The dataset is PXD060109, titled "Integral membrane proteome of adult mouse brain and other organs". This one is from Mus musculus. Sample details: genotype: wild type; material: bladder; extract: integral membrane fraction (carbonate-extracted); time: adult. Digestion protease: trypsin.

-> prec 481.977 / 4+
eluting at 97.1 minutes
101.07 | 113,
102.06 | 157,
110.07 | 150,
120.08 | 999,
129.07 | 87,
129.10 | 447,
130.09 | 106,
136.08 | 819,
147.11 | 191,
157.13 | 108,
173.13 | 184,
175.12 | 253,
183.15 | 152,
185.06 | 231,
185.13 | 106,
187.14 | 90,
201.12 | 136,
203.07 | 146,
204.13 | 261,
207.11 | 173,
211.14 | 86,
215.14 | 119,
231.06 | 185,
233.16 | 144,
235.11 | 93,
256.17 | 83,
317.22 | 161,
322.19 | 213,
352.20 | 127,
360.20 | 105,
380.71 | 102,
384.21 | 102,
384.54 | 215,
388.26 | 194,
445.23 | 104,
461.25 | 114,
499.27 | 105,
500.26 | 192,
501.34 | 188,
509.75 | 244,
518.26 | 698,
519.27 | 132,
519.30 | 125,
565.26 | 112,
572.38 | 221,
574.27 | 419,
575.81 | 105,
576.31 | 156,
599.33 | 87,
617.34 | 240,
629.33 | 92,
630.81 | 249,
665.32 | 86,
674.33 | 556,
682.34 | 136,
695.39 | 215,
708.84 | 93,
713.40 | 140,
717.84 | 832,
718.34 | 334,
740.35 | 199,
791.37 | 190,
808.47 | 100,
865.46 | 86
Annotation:
175.12: y1
352.20: y5++
380.71: y6++
445.23: y7++
509.75: y8++
574.27: y9++
630.81: y10++
674.33: y11++
717.84: y12++
791.37: y13++
231.06: b2
565.26: y9-H2O++
665.32: y11-H2O++
708.84: y12-H2O++
203.07: a2
102.06: Imm-E
120.08: Imm-F
Top candidate: DDIFSSLEEEGKDRER
Chance of being right: 99%
Other candidates: none in contention
Calculated monoisotopic mass: 1923.8810 Da
Bonds covered: 11 of 15
Protein: Emerin (Emd, O08579)
Neutral mass: 1923.879 Da
Likely interfering peptide: TLHFITLVGTQGR/3 at m/z 481.61, with b2 215.14, y3 360.20, y4 461.25, b4 499.27, y6 617.34, b6 713.40